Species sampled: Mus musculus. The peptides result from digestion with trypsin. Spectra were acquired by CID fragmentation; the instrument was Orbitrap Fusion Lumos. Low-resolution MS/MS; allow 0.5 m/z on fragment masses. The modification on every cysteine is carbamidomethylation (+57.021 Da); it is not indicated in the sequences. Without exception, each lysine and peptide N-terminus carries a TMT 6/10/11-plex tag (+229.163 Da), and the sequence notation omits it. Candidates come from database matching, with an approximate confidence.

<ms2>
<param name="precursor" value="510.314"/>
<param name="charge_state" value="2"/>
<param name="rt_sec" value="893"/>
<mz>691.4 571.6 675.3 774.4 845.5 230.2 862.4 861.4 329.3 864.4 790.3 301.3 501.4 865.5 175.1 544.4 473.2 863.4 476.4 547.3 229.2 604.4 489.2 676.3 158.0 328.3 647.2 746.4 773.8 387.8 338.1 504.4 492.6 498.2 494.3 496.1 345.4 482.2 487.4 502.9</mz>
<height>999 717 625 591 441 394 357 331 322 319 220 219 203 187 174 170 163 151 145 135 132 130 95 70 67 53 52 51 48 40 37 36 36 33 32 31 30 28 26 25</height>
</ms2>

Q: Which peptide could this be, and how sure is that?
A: VFAGAVAR [very high]

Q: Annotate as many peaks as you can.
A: 158.0 [y1-NH3]; 175.1 [y1]; 229.2 [y2-NH3]; 301.3 [a1]; 328.3 [y3-NH3]; 329.3 [b1]; 345.4 [y3]; 473.2 [y5]; 476.4 [b2]; 501.4 [prec-H2O++]; 544.4 [y6]; 547.3 [b3]; 604.4 [b4]; 675.3 [b5]; 676.3 [b5 13C]; 691.4 [y7]; 746.4 [a6]; 774.4 [b6]; 845.5 [b7]